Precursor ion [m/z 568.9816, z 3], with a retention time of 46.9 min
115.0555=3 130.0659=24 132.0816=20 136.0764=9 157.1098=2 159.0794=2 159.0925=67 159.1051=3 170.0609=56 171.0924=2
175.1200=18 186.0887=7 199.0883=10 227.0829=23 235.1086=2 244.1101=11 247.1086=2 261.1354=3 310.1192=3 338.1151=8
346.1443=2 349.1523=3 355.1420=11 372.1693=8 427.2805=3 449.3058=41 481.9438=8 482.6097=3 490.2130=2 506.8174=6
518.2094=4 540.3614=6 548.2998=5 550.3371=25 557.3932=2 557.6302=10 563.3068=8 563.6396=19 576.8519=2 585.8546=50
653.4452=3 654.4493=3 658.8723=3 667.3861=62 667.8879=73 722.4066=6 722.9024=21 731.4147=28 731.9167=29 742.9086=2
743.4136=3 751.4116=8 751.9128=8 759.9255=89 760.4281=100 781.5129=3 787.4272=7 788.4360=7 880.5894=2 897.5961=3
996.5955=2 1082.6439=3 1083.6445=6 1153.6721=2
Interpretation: WGQYASDVQLILRR [secure, 99%]
Theoretical neutral mass: 1703.9107 Da
Mass error: +7.2 ppm
Explained intensity: 75%
Source protein: Ras association domain-containing protein 8 (RASSF8, Q8NHQ8)
Location: 66-79
Observed mass: 1703.923 Da
Order not shown by the fragments: V8-L10, I11-R13
Identified fragments:
115.0555=3[n/a] 130.0659=24[n/a] 132.0816=20[n/a] 136.0764=9[imm Y] 157.1098=2[y1-H2O] 159.0794=2[n/a] 159.0925=67[imm W] 159.1051=3[n/a] 170.0609=56[n/a] 171.0924=2[n/a]
175.1200=18[y1] 186.0887=7[internal GQ] 199.0883=10[n/a] 227.0829=23[n/a] 235.1086=2[internal YA] 244.1101=11[b2] 247.1086=2[n/a] 261.1354=3[n/a] 310.1192=3[n/a] 338.1151=8[n/a]
346.1443=2[n/a] 349.1523=3[internal GQY] 355.1420=11[b3-NH3] 372.1693=8[b3] 427.2805=3[y3-NH3] 449.3058=41[y7 2+] 481.9438=8[n/a] 482.6097=3[n/a] 490.2130=2[n/a] 506.8174=6[y8 2+]
518.2094=4[b4-NH3] 540.3614=6[y4-NH3] 548.2998=5[n/a] 550.3371=25[y9 2+] 557.3932=2[y4] 557.6302=10[n/a] 563.3068=8[p-NH3 3+] 563.6396=19[n/a] 576.8519=2[y10-H2O 2+] 585.8546=50[y10 2+]
653.4452=3[y5-NH3] 654.4493=3[n/a] 658.8723=3[y11-NH3 2+] 667.3861=62[y11 2+] 667.8879=73[y11 2+ 13C] 722.4066=6[y12-H2O 2+] 722.9024=21[y12-NH3 2+] 731.4147=28[y12 2+] 731.9167=29[y12 2+ 13C] 742.9086=2[n/a]
743.4136=3[n/a] 751.4116=8[y13-NH3 2+] 751.9128=8[y13-NH3 2+ 13C] 759.9255=89[y13 2+] 760.4281=100[y13 2+ 13C] 781.5129=3[y6-NH3] 787.4272=7[n/a] 788.4360=7[n/a] 880.5894=2[y7-NH3] 897.5961=3[y7]
996.5955=2[n/a] 1082.6439=3[y9-NH3] 1083.6445=6[n/a] 1153.6721=2[y10-NH3]

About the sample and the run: Derived from Homo sapiens. Proteolysis was carried out with trypsin. Acquired with HCD fragmentation.